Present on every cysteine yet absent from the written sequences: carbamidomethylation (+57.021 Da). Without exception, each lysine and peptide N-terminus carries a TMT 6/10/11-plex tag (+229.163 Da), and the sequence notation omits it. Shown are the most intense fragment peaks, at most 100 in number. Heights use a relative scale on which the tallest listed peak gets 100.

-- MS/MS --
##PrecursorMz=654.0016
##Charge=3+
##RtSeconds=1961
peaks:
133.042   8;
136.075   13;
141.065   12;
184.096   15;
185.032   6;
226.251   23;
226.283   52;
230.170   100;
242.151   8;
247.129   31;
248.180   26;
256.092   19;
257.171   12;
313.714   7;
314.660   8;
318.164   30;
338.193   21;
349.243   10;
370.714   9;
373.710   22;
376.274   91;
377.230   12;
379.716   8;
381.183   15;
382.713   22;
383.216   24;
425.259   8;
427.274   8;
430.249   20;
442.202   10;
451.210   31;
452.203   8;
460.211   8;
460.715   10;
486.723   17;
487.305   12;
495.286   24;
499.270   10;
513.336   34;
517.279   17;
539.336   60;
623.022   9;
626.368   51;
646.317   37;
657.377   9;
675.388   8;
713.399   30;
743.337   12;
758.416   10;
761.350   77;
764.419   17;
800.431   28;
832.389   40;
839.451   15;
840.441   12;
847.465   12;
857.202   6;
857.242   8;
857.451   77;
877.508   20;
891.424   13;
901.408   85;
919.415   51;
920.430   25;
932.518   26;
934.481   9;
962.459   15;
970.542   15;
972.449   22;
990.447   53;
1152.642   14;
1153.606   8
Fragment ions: 376.27 y_1, 539.34 y_2, 626.37 y_3, 713.40 y_4, 800.43 y_5, 857.45 y_6, 970.54 y_7, 430.25 b_2, 517.28 b_3, 646.32 b_4, 761.35 b_5, 832.39 b_6, 919.42 b_7, 990.45 b_8, 499.27 b_3-H2O, 743.34 b_5-H2O, 901.41 b_7-H2O, 972.45 b_8-H2O, 891.42 a_7, 962.46 a_8, 242.15 int. ALG, 136.08 Imm-Y, 230.17 whole tag
Candidates:
#1 EASEDASALGSSSYK (very strong, 99%)
Mass error: -0.5 ppm
Explained intensity: 55%
Source protein: Probable RNA-binding protein 19 (RBM19, Q9Y4C8)
Order taken from the database: E1-A2

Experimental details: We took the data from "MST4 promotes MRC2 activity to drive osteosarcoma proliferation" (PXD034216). The sample material stems from Homo sapiens. Recorded for this sample: strain: SaOS-2; material: osteosarcoma cells; tmt mix: MST4 overexpression and empty vector control, three replicates each. Cleaved with trypsin. Precursors were fragmented using HCD; instrument: Orbitrap Fusion.